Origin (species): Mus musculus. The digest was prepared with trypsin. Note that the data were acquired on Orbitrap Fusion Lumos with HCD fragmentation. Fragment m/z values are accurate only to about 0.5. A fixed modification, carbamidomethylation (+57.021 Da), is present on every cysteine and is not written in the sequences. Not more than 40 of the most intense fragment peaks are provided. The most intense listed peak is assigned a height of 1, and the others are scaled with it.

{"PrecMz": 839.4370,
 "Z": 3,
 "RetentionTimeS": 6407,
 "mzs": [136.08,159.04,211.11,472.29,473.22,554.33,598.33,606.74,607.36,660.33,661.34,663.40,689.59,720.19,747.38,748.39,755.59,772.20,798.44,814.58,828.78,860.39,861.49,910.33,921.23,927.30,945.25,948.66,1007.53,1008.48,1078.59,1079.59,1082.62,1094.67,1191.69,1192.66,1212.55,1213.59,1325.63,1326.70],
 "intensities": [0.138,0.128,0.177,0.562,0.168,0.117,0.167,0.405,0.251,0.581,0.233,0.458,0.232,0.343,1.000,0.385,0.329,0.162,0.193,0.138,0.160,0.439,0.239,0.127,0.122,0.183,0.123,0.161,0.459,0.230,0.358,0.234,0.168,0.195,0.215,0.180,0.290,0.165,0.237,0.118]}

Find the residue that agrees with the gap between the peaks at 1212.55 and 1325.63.
The gap equals 113.08 and corresponds to leucine or isoleucine (L/I), which has a residue mass of 113.08.

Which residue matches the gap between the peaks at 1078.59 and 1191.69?
Taking the difference yields 113.10, in agreement with leucine or isoleucine (L/I), residue mass 113.08.

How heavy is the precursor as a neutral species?
Neutral mass: 2515.289 Da; formula: (m/z − 1.00728) × 3.

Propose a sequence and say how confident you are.
* RNAVLDEANNDILAFLSGMPVTR (99%)

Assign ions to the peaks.
747.38 is y7 | 660.33 is y6 | 472.29 is y4 | 1007.53 is y9 | 663.40 is b12^2 | 860.39 is y8 | 606.74 is b11^2 | 748.39 is y7 iso1 | 1078.59 is y10 | 720.19 is b13^2 | 755.59 is b14^2 | 1212.55 is b11 | 861.49 is y8 iso1 | 1325.63 is b12 | 1079.59 is y10 iso1 | 661.34 is y6 iso1 | 1008.48 is y9 iso1 | 1191.69 is y11 | 798.44 is b7 | 1192.66 is y11 iso1 | 473.22 is y4 iso1 | 1213.59 is b11 iso1 | 948.66 is b18-H2O^2 | 828.78 is b15^2 | 136.08 is b2^2 | 1326.70 is b12 iso1 | 554.33 is b5

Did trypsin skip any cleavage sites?
Uncut after R1; total 1.

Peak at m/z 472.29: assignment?
m/z 472.29: y4, the last 4 residues (PVTR), charge 1+.